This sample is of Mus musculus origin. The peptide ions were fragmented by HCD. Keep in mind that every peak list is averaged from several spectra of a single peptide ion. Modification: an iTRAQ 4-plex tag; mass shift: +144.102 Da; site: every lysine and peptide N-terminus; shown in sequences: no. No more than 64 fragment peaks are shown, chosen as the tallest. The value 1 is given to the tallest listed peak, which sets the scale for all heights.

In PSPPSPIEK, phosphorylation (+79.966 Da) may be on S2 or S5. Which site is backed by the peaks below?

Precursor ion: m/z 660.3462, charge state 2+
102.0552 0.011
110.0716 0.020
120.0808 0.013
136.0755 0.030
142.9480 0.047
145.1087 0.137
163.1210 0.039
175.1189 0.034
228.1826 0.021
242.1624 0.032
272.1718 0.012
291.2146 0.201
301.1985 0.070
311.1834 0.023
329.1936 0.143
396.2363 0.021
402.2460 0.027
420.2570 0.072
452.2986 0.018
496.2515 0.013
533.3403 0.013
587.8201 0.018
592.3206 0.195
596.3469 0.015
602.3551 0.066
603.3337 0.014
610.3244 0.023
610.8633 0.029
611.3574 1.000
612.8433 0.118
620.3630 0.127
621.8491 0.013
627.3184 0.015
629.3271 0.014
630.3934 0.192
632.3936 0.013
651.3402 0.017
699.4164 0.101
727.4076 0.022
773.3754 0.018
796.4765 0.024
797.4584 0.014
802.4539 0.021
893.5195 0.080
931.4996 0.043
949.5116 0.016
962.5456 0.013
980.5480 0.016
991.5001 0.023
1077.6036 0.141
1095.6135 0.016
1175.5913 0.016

For b2 at 329.1936, y7++ at 496.2515 and y7 at 991.5001, S5 gives a match and placement on S2 gives none. S5 is the modified position, so the peptide reads PSPPS(ph)PIEK.

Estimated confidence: firm
Fragment assignments:
precursor-H3PO4++ 611.3574
y1 291.2146
b5-H3PO4 592.3206
y4 630.3934
b2 329.1936
cleaved tag 145.1087
y5-H3PO4 699.4164
y7-H3PO4 893.5195
y2 420.2570
a2 301.1985
b8-H3PO4 931.4996
b1 242.1624
y2-H2O 402.2460
b2-H2O 311.1834
y7 991.5001
b7-H3PO4 802.4539
precursor-H2O++ 651.3402
y8-H3PO4 980.5480
y3 533.3403
y7++ 496.2515
immonium E 102.0552